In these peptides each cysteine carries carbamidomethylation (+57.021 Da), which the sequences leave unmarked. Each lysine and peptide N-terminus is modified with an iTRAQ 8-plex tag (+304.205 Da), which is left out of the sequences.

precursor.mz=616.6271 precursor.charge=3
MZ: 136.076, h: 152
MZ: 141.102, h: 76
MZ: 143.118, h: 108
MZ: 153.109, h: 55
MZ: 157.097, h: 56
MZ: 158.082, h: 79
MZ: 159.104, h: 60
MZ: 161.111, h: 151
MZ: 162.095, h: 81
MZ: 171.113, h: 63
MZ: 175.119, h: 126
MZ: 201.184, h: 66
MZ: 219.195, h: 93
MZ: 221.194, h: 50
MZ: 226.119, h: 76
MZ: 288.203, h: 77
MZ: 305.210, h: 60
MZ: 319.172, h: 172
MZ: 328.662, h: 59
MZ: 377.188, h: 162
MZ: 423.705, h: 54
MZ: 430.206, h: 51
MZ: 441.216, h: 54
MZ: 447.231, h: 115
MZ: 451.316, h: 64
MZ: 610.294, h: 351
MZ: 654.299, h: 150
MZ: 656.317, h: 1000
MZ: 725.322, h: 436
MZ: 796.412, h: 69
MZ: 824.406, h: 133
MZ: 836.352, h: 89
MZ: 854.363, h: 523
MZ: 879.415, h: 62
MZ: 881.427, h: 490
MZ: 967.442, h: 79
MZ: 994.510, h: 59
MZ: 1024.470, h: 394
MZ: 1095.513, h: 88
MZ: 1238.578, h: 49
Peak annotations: nothing assigned
Proposed peptide: unassigned
Measured neutral mass: 1846.859 Da

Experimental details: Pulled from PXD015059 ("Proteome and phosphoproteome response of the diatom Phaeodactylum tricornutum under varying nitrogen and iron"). Sample organism: Phaeodactylum tricornutum. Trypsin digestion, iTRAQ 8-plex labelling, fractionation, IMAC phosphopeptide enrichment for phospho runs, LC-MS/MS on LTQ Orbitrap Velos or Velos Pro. Sample details: material: cells. Proteins were digested with trypsin. Analysis was carried out on LTQ Orbitrap Velos.